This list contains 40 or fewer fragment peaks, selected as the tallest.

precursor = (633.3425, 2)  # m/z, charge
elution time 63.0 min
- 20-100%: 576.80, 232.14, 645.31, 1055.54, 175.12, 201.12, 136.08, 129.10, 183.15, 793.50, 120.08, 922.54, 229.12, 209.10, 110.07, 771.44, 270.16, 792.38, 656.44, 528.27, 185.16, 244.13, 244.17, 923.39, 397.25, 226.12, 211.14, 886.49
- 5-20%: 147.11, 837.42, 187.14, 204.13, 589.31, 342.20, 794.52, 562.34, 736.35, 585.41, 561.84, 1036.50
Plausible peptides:
1. IPPYYDSLIGK (0.90)
Formula: C61H92N12O17 | Calculated monoisotopic mass: 1264.6703 Da | Mass error: +0.1 ppm | Share of listed intensity explained: 28% | Bonds covered: 4 of 10 | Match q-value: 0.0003 | Protein: Biotin carboxylase (Pden_1271, A1B1I2) | Residues whose order the peaks leave open: P3-I9
Peak annotations:
129.10  y1-H2O
136.08  immonium Y
147.11  y1
183.15  a2
204.13  y2
211.14  b2
528.27  y9++
576.80  y10++
1055.54  y9
Probably co-isolated: EVIMFPMNQR, charge 2, m/z 632.81; its peaks: y1 175.12, b2 229.12, b3 342.20, y5 645.31, y6 792.38, y8 1036.50

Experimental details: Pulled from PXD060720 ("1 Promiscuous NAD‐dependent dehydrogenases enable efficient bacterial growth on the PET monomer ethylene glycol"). The analysed material came from Paracoccus denitrificans SD1. The protein sample was treated with trypsin for digestion. Acquisition: HCD on Orbitrap Exploris 480.